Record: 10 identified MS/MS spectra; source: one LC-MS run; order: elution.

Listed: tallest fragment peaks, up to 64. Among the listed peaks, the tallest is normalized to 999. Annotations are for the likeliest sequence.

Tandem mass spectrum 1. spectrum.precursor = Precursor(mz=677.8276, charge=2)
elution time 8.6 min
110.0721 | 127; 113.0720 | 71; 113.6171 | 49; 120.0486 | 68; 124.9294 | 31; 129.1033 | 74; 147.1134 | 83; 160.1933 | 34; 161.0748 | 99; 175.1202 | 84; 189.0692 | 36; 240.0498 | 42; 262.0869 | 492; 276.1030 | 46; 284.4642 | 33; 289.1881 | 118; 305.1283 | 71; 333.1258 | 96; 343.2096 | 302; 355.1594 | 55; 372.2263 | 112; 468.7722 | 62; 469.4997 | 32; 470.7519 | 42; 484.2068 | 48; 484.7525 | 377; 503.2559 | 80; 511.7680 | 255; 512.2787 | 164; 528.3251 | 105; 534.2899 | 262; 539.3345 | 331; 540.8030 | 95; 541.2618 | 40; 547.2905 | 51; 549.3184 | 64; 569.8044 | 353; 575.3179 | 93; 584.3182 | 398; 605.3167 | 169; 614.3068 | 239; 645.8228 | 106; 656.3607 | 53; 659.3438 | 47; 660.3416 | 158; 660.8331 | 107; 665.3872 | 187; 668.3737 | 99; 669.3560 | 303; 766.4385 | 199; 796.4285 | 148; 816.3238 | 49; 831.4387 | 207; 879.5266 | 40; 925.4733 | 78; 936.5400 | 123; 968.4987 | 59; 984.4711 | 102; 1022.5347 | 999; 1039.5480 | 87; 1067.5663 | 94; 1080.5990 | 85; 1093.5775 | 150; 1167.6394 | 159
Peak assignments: 175.1202 -> y1 +R, 343.2096 -> y3 +PA, 539.3345 -> y5 +PV, 668.3737 -> y6 +E, 796.4285 -> y7 +Q, 925.4733 -> y8 +E, 1022.5347 -> y9 +P, 511.7680 -> y9^2, 1093.5775 -> y10 +A, 547.2905 -> y10^2, 262.0869 -> b3 +GGM[Oxidation], 333.1258 -> b4 +A, 816.3238 -> b8, 503.2559 -> y9-NH3^2, 305.1283 -> a4, 276.1030 -> internal GM[Oxidation]A, 484.2068 -> internal PEQE
Possible peptides: {"GGM[Oxidation]APEQEPVPAR": "99%"}
Modified residues: oxidation on M3 | Elemental formula: C56H91N17O20S | Calculated monoisotopic mass: 1353.6347 Da | Observed mass: 1353.641 Da | Order not shown by the fragments: G1-M3, P9-V10, P11-A12
Likely also present: RTPLYAEHVAAK, 2+, precursor 678.38. Ions: 147.1134 -> y1, 289.1881 -> y3, 831.4387 -> b7, 968.4987 -> b8, 1067.5663 -> b9

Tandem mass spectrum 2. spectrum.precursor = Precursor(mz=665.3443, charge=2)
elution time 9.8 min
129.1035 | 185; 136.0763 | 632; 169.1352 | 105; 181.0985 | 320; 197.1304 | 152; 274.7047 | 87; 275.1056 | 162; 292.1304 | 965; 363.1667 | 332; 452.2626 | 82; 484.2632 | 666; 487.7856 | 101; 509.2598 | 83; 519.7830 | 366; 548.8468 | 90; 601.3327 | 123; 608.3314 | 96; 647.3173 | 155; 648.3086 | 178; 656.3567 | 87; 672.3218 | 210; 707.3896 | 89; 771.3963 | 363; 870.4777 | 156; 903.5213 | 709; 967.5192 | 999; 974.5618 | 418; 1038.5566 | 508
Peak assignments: 672.3218 -> y5, 771.3963 -> y6 +V, 967.5192 -> y8 +PV, 484.2632 -> y8^2, 1038.5566 -> y9 +A, 519.7830 -> y9^2, 292.1304 -> b2 +YQ, 363.1667 -> b3 +A, 509.2598 -> y4-CH4SO, 608.3314 -> y5-CH4SO, 903.5213 -> y8-CH4SO, 452.2626 -> y8-CH4SO^2, 974.5618 -> y9-CH4SO, 487.7856 -> y9-CH4SO^2, 275.1056 -> b2-NH3, 169.1352 -> internal PV-CO, 197.1304 -> internal PV, 136.0763 -> Y immonium
Possible peptides: {"YQAPVVVM[Oxidation]HNR": "99%"}
Modified residues: oxidation on M8 | Elemental formula: C58H92N18O16S | Calculated monoisotopic mass: 1328.6659 Da | Observed mass: 1328.674 Da | Order not shown by the fragments: Y1-Q2, P4-V5, V7-R11

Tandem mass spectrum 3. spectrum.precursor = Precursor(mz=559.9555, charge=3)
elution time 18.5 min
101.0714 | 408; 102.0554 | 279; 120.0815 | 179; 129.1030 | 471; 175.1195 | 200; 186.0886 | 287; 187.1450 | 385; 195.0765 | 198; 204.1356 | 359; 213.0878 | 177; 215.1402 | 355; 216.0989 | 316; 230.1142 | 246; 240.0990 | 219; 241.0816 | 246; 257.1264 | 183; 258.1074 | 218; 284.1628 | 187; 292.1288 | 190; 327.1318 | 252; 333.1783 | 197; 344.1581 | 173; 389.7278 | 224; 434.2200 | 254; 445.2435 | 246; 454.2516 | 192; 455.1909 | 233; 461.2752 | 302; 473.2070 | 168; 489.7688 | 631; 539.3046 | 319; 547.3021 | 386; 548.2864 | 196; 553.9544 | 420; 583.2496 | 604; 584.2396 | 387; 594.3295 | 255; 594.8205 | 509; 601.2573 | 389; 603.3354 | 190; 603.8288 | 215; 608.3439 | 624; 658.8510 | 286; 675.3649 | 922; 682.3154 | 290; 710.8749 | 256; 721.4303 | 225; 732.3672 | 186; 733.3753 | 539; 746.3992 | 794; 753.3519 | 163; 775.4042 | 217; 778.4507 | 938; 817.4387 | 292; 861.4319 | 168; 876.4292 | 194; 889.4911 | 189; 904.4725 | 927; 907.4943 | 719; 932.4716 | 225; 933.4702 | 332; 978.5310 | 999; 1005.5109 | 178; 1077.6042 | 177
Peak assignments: 204.1356 -> y2 +GK, 333.1783 -> y3 +E, 461.2752 -> y4 +K, 608.3439 -> y5 +F, 721.4303 -> y6 +L, 778.4507 -> y7 +G, 389.7278 -> y7^2, 907.4943 -> y8 +E, 454.2516 -> y8^2, 978.5310 -> y9 +A, 489.7688 -> y9^2, 1077.6042 -> y10 +V, 539.3046 -> y10^2, 603.3354 -> y11^2 +Q, 710.8749 -> y13^2 +SQ, 775.4042 -> y14^2 +E, 258.1074 -> b2 +QE, 473.2070 -> b4 +SQ, 601.2573 -> b5 +Q, 129.1030 -> y1-H2O, 889.4911 -> y8-H2O, 445.2435 -> y8-H2O^2, 594.3295 -> y11-H2O^2, 594.8205 -> y11-NH3^2, 658.8510 -> y12-NH3^2, 240.0990 -> b2-H2O, 241.0816 -> b2-NH3, 327.1318 -> b3-H2O, 455.1909 -> b4-H2O, 583.2496 -> b5-H2O, 584.2396 -> b5-NH3, 682.3154 -> b6-H2O, 753.3519 -> b7-H2O, 101.0714 -> a1, 230.1142 -> a2, 553.9544 -> p-H2O^3, 216.0989 -> internal SQ, 257.1264 -> internal QQ, 344.1581 -> internal SQQ, 102.0554 -> E immonium, 120.0815 -> F immonium
Possible peptides: {"QESQQVAEGLFKEGK": "99%"}
Modified residues: none | Elemental formula: C72H116N20O26 | Calculated monoisotopic mass: 1676.8370 Da | Observed mass: 1676.845 Da | Order not shown by the fragments: S3-Q4, G14-K15
Likely also present: LTSAAGALGMAR, 2+, precursor 559.81. Ions: 175.1195 -> y1, 215.1402 -> b2, 434.2200 -> y4, 547.3021 -> y5, 675.3649 -> y7, 746.3992 -> y8, 817.4387 -> y9, 904.4725 -> y10

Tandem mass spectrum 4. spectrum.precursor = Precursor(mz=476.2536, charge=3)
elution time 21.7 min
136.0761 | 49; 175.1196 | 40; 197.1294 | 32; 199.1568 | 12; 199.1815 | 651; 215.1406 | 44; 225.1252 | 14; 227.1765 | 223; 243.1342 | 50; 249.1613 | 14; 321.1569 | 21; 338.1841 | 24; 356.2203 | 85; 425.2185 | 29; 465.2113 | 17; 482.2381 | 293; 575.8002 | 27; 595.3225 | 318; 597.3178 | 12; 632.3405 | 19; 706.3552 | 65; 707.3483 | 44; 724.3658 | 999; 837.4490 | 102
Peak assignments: 175.1196 -> y1 +R, 575.8002 -> y9^2, 632.3405 -> y10^2 +L, 249.1613 -> a2, 136.0761 -> Y immonium
Possible peptides: {"YLETEDFVVRR": "90%"}
Modified residues: none | Elemental formula: C64H99N17O20 | Calculated monoisotopic mass: 1425.7252 Da | Observed mass: 1425.739 Da | Order not shown by the fragments: E3-R10
Likely also present: LIEIGSYR, 2+, precursor 475.77. Ions: 227.1765 -> b2, 338.1841 -> y2, 356.2203 -> b3, 482.2381 -> y4, 595.3225 -> y5, 724.3658 -> y6, 837.4490 -> y7

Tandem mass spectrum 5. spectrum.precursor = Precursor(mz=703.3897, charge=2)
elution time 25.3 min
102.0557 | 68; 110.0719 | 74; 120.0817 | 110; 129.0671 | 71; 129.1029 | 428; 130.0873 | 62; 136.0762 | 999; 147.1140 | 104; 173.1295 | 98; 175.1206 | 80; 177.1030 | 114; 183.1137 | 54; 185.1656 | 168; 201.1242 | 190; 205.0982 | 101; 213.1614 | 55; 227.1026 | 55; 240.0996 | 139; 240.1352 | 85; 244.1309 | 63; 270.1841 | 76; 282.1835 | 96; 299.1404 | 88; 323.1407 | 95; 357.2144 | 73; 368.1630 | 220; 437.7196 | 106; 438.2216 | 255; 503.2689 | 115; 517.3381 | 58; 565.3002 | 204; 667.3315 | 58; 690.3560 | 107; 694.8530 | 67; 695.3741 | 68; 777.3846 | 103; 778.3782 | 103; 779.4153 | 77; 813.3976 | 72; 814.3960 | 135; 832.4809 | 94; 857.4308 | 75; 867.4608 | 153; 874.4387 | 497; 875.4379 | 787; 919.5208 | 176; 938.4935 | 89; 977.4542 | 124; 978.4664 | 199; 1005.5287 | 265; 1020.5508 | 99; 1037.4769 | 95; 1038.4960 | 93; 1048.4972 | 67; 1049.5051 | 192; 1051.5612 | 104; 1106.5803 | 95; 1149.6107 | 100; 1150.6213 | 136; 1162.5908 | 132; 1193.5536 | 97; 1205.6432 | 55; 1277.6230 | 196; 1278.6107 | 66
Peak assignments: 147.1140 -> y1 +K, 1005.5287 -> y9, 503.2689 -> y9^2, 1106.5803 -> y10 +T, 1205.6432 -> y11 +V, 201.1242 -> b2 +VT, 129.1029 -> y1-H2O, 130.0873 -> y1-NH3, 183.1137 -> b2-H2O, 282.1835 -> b3-H2O, 173.1295 -> a2, 102.0557 -> E immonium, 136.0762 -> Y immonium
Possible peptides: {"VTVTPEVELGAYK": "90%"}
Modified residues: none | Elemental formula: C64H104N14O21 | Calculated monoisotopic mass: 1404.7500 Da | Observed mass: 1404.765 Da | Order not shown by the fragments: V1-T2, P5-Y12
Likely also present: GFYYPPDPASYK, 2+, precursor 702.83. Ions: 205.0982 -> b2, 368.1630 -> b3, 565.3002 -> y5, 777.3846 -> y7, 874.4387 -> y8

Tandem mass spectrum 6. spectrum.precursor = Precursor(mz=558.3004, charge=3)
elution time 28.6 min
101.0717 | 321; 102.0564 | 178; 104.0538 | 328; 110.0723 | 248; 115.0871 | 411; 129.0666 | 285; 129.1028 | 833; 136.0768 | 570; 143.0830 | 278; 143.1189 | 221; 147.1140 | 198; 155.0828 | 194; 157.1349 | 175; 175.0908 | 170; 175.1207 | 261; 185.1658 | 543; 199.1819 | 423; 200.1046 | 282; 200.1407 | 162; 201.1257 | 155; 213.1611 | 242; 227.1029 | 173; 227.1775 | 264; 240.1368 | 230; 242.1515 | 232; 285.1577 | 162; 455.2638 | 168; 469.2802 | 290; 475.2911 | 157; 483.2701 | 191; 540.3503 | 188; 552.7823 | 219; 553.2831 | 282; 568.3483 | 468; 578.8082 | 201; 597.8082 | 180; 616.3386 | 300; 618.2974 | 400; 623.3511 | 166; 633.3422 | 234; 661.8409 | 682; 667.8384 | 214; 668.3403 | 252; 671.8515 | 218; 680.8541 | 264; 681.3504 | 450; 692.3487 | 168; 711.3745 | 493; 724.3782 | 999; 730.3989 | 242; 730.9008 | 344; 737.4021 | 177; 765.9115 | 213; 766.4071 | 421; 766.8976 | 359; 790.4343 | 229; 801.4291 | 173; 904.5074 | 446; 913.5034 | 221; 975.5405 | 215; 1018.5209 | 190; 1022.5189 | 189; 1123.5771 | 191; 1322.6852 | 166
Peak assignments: 175.1207 -> y1 +R, 692.3487 -> y5, 975.5405 -> y8 +GLL, 616.3386 -> y11^2 +NAA, 680.8541 -> y12^2 +E, 737.4021 -> y13^2 +L, 765.9115 -> y14^2 +G, 801.4291 -> y15^2 +A, 143.0830 -> b2 +AA, 200.1046 -> b3 +G, 671.8515 -> y12-H2O^2, 115.0871 -> a2, 102.0564 -> E immonium, 104.0538 -> M immonium
Possible peptides: {"AAGLENAAGLLKEEMR": "99%"}
Modified residues: none | Elemental formula: C70H121N21O24S | Calculated monoisotopic mass: 1671.8614 Da | Observed mass: 1671.879 Da | Order not shown by the fragments: N6-A8, G9-L11, K12-M15
Likely also present: LAGGVAVIQVGAATETEMKEKK, 4+, precursor 558.31. Ions: 147.1140 -> y1, 242.1515 -> b3, 469.2802 -> b6, 568.3483 -> b7, 1123.5771 -> y9, 1322.6852 -> y12

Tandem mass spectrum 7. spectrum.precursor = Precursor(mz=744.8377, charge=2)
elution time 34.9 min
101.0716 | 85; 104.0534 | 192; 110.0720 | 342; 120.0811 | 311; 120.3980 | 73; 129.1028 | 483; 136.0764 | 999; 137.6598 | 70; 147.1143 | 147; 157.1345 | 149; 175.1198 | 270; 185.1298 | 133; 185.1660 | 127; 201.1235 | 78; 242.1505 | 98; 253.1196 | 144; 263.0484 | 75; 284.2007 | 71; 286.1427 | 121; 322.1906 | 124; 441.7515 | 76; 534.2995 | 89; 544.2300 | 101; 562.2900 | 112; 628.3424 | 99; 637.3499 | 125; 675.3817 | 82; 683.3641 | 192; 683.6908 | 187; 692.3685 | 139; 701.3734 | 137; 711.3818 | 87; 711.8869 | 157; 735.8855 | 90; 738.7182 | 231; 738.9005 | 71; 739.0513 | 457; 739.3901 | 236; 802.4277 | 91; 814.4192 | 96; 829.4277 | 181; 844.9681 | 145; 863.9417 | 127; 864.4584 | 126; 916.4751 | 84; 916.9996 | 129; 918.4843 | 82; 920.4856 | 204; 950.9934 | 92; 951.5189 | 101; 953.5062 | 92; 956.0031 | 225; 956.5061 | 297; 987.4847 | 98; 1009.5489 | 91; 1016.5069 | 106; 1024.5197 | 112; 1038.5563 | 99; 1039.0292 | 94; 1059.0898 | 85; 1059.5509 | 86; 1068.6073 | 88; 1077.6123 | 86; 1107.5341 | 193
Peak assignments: 253.1196 -> y2 +YA, 185.1298 -> b2 +LA, 562.2900 -> b5 +DYV, 675.3817 -> b6 +L, 157.1345 -> a2, 104.0534 -> M immonium, 136.0764 -> Y immonium
Possible peptides: {"LADYVLGEEDMYA": "90%"}
Modified residues: none | Elemental formula: C66H97N13O24S | Calculated monoisotopic mass: 1487.6490 Da | Observed mass: 1487.661 Da | Order not shown by the fragments: L1-A2, D3-V5, G7-M11, Y12-A13

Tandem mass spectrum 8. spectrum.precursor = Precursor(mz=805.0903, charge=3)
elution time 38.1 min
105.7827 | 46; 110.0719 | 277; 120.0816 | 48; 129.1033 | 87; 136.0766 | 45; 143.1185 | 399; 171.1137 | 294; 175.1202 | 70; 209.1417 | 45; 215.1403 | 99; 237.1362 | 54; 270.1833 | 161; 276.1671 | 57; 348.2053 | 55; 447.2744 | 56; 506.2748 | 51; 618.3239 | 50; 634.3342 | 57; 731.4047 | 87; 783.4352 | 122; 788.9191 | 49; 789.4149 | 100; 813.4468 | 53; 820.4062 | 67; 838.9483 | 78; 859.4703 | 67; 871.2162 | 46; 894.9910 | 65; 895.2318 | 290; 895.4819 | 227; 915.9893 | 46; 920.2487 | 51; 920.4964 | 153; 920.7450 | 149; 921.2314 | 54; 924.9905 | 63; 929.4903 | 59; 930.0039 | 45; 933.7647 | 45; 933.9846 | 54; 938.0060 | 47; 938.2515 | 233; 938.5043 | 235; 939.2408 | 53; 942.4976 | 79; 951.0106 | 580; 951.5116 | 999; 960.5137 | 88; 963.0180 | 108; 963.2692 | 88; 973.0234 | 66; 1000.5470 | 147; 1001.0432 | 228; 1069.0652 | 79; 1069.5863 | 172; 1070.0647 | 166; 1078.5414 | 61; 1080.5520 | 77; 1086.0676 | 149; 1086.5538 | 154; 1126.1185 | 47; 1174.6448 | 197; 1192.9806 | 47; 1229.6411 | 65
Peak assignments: 175.1202 -> y1 +R, 276.1671 -> y2 +T, 618.3239 -> y5 +NLD, 731.4047 -> y6 +I, 859.4703 -> y7 +Q, 960.5137 -> y8 +T, 929.4903 -> y16^2, 973.0234 -> y17^2 +S, 1086.0676 -> y19^2 +PE, 942.4976 -> y8-H2O, 920.4964 -> y16-H2O^2, 215.1403 -> a2
Possible peptides: {"ELPESPERISAMLTQINLDTR": "90%"}
Modified residues: none | Elemental formula: C102H173N29O36S | Calculated monoisotopic mass: 2412.2319 Da | Observed mass: 2412.249 Da | Order not shown by the fragments: E1-L2, P3-E4, P6-L13, N17-D19
Likely also present: GLVATPDDVRETVFGLPLHVPPLRGGKDFLGEQPYAR, 5+, precursor 804.24. Ions: 171.1137 -> b2, 270.1833 -> b3, 506.2748 -> y4, 634.3342 -> y5, 1080.5520 -> y9

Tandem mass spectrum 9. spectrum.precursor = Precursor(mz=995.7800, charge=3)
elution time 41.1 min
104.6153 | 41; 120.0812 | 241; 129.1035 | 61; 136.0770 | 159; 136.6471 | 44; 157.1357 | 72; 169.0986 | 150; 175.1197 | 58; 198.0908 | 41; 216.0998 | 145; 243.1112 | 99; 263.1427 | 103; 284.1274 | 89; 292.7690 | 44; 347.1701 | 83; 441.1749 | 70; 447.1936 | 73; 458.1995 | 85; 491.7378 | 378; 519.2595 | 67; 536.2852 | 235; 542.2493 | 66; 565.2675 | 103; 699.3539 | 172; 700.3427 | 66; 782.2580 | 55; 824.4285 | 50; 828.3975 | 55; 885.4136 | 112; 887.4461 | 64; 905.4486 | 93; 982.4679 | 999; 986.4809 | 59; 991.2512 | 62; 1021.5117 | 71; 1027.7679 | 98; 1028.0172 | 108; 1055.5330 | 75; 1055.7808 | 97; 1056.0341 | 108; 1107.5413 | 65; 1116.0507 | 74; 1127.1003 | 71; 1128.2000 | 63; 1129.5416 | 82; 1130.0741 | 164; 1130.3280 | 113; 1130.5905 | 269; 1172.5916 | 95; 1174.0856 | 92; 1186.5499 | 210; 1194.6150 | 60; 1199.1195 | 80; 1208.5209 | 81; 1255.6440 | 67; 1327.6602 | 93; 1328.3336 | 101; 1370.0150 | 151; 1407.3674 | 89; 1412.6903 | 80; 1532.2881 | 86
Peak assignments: 175.1197 -> y1 +R, 536.2852 -> y4 +PYT, 699.3539 -> y5 +Y, 828.3975 -> y6 +E, 885.4136 -> y7 +G, 982.4679 -> y8 +P, 491.7378 -> y8^2, 1129.5416 -> y9 +F, 565.2675 -> y9^2, 1186.5499 -> y10 +G, 263.1427 -> b2 +VY, 1208.5209 -> b11, 519.2595 -> y4-NH3, 284.1274 -> internal PGE, 542.2493 -> internal PSDLE, 120.0812 -> F immonium, 136.0770 -> Y immonium
Possible peptides: {"VYTPSDLEGMDYAEDLGFPGEYPYTR": "90%"}
Modified residues: none | Elemental formula: C135H189N29O46S | Calculated monoisotopic mass: 2984.3062 Da | Observed mass: 2984.318 Da | Order not shown by the fragments: V1-Y2, T3-D11, Y12-L16, P23-T25

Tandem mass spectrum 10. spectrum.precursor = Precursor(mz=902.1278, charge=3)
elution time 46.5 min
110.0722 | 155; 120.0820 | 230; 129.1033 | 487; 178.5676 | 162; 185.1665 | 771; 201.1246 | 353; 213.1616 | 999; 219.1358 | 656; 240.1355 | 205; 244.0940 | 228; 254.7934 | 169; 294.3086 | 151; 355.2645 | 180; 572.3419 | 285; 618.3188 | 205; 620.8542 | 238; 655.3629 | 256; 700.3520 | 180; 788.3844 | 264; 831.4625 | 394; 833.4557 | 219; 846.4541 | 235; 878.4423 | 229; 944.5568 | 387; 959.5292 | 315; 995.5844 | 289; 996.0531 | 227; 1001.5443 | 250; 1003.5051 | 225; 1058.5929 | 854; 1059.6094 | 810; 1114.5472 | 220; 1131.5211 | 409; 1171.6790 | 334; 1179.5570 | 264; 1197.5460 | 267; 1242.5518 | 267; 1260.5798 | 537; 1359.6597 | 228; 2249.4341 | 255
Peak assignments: 219.1358 -> y2 +TV, 788.3844 -> y6, 1131.5211 -> y9 +DDL, 1260.5798 -> y10 +E, 213.1616 -> b2 +VL, 831.4625 -> b7, 944.5568 -> b8 +I, 1058.5929 -> b10 +GG, 1171.6790 -> b11 +I, 201.1246 -> y2-H2O, 1242.5518 -> y10-H2O, 620.8542 -> b12-H2O^2, 185.1665 -> a2, 120.0820 -> F immonium
Possible peptides: {"VLVEKFDIGGISSVEDDLKM[Oxidation]FM[Oxidation]TV": "90%"}
Modified residues: oxidation on M20 and oxidation on M22 | Elemental formula: C120H194N26O40S2 | Calculated monoisotopic mass: 2703.3387 Da | Observed mass: 2703.362 Da | Order not shown by the fragments: V1-L2, V3-D7, S12-V14, D16-L18, K19-M22, T23-V24

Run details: Origin (species): Acididesulfobacillus acetoxydans. The sample: strain: DSM 29876; material: cells; medium: anoxic basal medium with glycerol and yeast extract; time: mid-exponential phase; treatment: nitrate as electron acceptor (20 mM nitrate). The peptides result from digestion with trypsin. Fragmentation: HCD; instrument: Orbitrap Exploris 480.